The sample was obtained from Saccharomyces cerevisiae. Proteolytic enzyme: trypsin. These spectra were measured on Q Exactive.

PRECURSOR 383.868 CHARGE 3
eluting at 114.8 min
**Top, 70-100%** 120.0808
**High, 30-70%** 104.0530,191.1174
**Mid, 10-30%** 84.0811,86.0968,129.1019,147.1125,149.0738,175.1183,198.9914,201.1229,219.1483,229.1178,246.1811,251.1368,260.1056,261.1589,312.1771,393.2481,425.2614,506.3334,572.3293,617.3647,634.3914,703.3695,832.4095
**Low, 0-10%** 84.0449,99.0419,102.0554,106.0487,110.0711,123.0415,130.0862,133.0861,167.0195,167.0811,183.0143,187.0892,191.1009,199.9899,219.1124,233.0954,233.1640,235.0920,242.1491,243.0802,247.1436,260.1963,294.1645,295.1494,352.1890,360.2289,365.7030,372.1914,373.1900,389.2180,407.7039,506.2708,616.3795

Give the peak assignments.
175.1183	y1 +R
312.1771	y2 +H
425.2614	y3 +I
572.3293	y4 +F
703.3695	y5 +M
352.1890	y5++
832.4095	y6 +E
219.1124	b2 +AF
294.1645	y2-H2O
295.1494	y2-NH3
407.7039	y6-H2O++
191.1174	a2
201.1229	internal VE-CO
219.1483	internal FV-CO
229.1178	internal VE
233.1640	internal FI-CO
247.1436	internal FV
261.1589	internal FI
84.0449	imm(E-H2O)
86.0968	imm(L/I)
102.0554	imm(E)
104.0530	imm(M)
110.0711	imm(H)
120.0808	imm(F)

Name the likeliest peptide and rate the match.
#1 AFVEMFIHR (almost certain, 99%)